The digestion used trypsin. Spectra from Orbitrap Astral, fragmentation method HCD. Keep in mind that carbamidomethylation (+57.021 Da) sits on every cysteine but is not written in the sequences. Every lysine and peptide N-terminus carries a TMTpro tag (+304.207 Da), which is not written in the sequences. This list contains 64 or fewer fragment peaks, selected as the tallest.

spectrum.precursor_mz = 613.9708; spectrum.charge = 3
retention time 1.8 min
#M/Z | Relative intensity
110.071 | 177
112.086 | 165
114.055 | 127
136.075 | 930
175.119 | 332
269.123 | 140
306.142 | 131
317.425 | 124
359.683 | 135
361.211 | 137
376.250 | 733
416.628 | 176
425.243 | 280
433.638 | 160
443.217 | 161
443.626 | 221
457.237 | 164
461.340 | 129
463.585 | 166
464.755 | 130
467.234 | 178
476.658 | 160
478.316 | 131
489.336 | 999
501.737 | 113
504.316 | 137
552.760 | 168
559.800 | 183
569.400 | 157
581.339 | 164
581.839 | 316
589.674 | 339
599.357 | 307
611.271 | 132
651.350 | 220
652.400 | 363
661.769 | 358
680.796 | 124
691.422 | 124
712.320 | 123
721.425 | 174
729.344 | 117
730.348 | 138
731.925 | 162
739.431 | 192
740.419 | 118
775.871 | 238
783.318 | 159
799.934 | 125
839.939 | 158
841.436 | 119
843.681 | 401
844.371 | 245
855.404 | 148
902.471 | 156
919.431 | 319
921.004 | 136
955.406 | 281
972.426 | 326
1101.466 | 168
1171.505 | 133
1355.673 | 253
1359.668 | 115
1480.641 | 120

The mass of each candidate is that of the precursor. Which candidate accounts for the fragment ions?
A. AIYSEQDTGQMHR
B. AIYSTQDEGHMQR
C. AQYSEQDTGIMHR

Option A: AIYSEQDTGQMHR. Matched b and y fragment ions: 10 for A, 6 for B and 4 for C.

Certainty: almost certain, 99%
Matched peaks: 175.119 y1, 443.217 y3, 729.344 y6, 844.371 y7, 972.426 y8, 1101.466 y9, 376.250 b1, 489.336 b2, 652.400 b3, 739.431 b4, 611.271 y5-NH3, 306.142 y5-NH3²⁺, 712.320 y6-NH3, 955.406 y8-NH3, 721.425 b4-H2O, 461.340 a2, 110.071 imm H, 112.086 imm R-NH3, 136.075 imm Y